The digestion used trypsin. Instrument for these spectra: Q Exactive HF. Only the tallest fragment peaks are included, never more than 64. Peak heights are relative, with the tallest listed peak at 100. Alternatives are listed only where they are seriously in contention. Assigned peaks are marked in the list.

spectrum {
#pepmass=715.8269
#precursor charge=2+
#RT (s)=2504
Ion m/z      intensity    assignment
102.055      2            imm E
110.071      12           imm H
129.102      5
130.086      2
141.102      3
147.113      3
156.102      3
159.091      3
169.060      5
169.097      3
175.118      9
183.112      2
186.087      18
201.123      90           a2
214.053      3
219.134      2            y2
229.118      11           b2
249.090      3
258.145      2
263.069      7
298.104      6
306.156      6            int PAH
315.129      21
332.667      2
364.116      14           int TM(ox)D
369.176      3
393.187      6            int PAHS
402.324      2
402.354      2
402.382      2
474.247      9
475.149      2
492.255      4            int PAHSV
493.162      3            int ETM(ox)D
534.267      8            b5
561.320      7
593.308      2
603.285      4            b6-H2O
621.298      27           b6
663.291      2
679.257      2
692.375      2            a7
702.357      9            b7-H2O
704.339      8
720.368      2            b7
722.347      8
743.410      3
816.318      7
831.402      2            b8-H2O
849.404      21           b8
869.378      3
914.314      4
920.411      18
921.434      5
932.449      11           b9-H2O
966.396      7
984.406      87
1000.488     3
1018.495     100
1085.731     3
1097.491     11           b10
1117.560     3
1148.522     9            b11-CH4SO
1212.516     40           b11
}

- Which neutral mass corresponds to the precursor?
  The expression (m/z − 1.00728) × 2 evaluates to 1429.639 Da.

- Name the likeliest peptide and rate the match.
  DIPAHSVETM(ox)DLS 0.99

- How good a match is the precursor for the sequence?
  Calculated m/z 715.8270 implies an error of -0.2 ppm.

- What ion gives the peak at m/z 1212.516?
  At m/z 1212.516: b11, corresponding to the first 11 residues (DIPAHSVETMD), charge 1+.

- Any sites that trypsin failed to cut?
  Zero.

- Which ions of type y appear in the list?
  y2.